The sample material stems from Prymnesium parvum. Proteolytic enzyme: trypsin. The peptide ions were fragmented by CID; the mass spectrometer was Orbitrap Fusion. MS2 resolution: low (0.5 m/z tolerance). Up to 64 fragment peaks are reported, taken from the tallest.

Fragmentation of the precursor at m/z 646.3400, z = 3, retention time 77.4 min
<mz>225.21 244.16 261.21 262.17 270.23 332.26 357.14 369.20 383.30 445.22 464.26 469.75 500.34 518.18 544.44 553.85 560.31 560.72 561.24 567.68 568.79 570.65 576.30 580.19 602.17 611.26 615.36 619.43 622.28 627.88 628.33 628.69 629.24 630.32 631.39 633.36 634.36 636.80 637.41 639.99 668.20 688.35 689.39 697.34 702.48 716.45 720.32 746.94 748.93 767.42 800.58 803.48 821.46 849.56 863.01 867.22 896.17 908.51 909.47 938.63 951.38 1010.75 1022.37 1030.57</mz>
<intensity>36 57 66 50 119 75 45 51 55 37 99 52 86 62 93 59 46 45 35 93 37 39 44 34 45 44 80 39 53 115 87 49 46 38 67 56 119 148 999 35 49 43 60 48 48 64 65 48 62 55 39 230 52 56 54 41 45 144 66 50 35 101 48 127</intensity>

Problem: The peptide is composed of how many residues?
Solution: 19 residues long.

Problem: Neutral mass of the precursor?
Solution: The expression (m/z − 1.00728) × 3 evaluates to 1935.998 Da.

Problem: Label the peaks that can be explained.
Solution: y3 (332.26), y4 (445.22), y5 (544.44), y6 (615.36), y7 (716.45), y8 (803.48), y10^2 (500.34), b9^2 (469.75), b11^2 (567.68), b14^2 (697.34), b15^2 (746.94), b18^2 (896.17)

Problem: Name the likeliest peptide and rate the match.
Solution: VPGHSMTIDPVSTAVLGQK (confidence 0.99)

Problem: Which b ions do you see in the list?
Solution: b9, b11, b14, b15 and b18.